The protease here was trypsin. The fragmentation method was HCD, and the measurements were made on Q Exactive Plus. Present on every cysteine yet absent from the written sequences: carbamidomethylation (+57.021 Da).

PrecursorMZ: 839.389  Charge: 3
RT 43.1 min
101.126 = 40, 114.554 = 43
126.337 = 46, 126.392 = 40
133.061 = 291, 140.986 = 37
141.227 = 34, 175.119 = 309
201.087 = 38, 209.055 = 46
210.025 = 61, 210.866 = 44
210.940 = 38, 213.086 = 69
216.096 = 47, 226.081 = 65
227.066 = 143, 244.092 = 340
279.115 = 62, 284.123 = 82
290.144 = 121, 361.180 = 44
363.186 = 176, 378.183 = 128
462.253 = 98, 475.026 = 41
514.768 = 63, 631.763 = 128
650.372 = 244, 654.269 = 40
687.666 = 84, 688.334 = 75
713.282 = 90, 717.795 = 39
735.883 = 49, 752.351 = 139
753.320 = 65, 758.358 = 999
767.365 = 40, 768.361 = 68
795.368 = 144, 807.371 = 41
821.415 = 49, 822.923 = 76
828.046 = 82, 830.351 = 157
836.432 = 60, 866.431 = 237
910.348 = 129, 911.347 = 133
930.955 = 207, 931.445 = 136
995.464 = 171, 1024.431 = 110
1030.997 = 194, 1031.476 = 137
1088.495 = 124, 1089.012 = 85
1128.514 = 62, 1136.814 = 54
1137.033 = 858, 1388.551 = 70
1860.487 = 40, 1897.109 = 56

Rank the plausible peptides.
1) DQPDAEESSSSKLDRPEGNLADR: secure

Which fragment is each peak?
y1 175.119; y2 290.144; y3 361.180; y13 2+ 735.883; y15 2+ 822.923; y16 2+ 866.431; y17 2+ 930.955; y18 2+ 995.464; y19 2+ 1030.997; y20 2+ 1088.495; y21 2+ 1137.033; y21 3+ 758.358; b2 244.092; y21-NH3 2+ 1128.514; b2-H2O 226.081; b2-NH3 227.066; a2 216.096; internal-PDA 284.123